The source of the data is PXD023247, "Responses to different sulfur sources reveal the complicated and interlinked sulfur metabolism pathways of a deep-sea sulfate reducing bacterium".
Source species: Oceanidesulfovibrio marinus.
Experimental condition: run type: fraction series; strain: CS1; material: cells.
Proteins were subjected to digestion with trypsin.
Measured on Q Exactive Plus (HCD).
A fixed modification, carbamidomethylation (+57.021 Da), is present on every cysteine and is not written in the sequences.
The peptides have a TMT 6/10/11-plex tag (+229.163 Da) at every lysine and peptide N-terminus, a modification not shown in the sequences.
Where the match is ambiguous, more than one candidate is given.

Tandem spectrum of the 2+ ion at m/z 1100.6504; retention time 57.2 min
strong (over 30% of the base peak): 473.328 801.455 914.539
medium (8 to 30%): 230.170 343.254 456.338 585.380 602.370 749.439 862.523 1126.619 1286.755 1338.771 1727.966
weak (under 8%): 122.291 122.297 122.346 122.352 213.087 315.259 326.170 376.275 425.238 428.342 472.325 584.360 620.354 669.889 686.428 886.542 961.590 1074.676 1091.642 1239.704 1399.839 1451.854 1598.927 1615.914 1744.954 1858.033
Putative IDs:
1. LIETDIPDLVIFEPK: very high
Share of listed intensity explained: 96%; Cleavages seen: 13 of 14; Protein's organism: Oceanidesulfovibrio marinus; Precursor neutral mass: 2199.286 Da
Fragment matches: 213.087: int(PD); 230.170: whole tag; 315.259: a1; 326.170: int(DIP); 343.254: b1; 376.275: y1; 425.238: int(PDLV); 428.342: a2; 456.338: b2; 473.328: y2; 584.360: y3-18; 585.380: b3; 602.370: y3; 686.428: b4; 749.439: y4; 801.455: b5; 862.523: y5; 886.542: a6; 914.539: b6; 961.590: y6; 1074.676: y7; 1091.642: p-18^2; 1126.619: b8; 1239.704: b9; 1286.755: y9; 1338.771: b10; 1399.839: y10; 1451.854: b11; 1598.927: b12; 1615.914: y12; 1727.966: b13; 1744.954: y13; 1858.033: y14